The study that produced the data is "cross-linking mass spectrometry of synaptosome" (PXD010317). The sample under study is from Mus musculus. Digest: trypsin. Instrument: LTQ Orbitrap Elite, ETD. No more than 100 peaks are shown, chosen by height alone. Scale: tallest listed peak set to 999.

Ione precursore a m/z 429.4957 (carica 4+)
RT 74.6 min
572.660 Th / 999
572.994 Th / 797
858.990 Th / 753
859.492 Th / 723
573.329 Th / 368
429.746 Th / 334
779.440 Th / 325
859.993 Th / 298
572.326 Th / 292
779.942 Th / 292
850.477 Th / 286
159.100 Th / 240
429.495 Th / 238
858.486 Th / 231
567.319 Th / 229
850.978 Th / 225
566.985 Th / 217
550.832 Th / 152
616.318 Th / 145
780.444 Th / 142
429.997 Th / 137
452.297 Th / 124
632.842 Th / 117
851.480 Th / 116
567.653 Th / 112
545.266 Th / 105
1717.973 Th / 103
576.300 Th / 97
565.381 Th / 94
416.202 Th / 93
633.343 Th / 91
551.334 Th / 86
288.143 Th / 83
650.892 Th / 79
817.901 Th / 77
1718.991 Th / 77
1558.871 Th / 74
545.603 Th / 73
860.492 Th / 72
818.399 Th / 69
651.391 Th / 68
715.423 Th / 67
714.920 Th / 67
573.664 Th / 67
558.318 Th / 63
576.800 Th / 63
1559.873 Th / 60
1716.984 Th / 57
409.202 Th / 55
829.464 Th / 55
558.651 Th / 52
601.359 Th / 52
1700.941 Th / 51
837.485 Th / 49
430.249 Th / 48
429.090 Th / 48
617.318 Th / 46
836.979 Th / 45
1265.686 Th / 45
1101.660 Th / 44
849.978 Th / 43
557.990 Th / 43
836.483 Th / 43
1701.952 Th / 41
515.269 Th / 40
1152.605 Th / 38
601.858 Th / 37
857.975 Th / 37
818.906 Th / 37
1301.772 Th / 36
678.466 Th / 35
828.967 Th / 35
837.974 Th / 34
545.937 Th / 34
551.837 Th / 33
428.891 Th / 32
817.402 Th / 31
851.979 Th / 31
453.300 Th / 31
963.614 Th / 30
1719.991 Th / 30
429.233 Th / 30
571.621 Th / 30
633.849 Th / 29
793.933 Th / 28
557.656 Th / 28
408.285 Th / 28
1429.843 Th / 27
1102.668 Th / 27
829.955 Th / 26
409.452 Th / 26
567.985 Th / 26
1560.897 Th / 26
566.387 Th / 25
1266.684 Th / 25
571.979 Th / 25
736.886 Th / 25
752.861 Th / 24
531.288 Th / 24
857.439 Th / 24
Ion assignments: {"531.29": "y_4", "159.10": "z_1 +R", "288.14": "z_2 +E", "416.20": "z_3 +Q", "515.27": "z_4 +V", "616.32": "z_5 +T", "576.30": "z_10^2", "632.84": "z_11^2 +I", "736.89": "z_13^2 +AH", "452.30": "c_4", "678.47": "c_6 +IL", "550.83": "c_10^2", "601.36": "c_11^2 +T", "650.89": "c_12^2 +V", "714.92": "c_13^2 +Q", "779.44": "c_14^2 +E", "1152.61": "z_10+H", "1265.69": "z_11+H", "429.50": "precursor^4", "572.33": "precursor^3", "429.75": "precursor^4 M+1", "430.00": "precursor^4 M+2", "430.25": "precursor^4 M+3", "453.30": "c_4 M+1", "551.33": "c_10^2 M+1", "551.84": "c_10^2 M+2", "576.80": "z_10^2 M+1", "601.86": "c_11^2 M+1", "617.32": "z_5 M+1", "633.34": "z_11^2 M+1", "633.85": "z_11^2 M+2", "651.39": "c_12^2 M+1", "715.42": "c_13^2 M+1", "779.94": "c_14^2 M+1", "780.44": "c_14^2 M+2", "1266.68": "z_11+H M+1"}
Proposed peptide: LLAHILSPTHTVQER
Confidence: 99%
Formula: C76H127N23O22 | Precursor mass error: +0.6 ppm | Share of listed intensity explained: 33% | Cleavages seen: 9 of 14 | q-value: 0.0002 | Neutral mass: 1713.954 Da | Order not fixed by the main ion series: A3-H4, S7-H10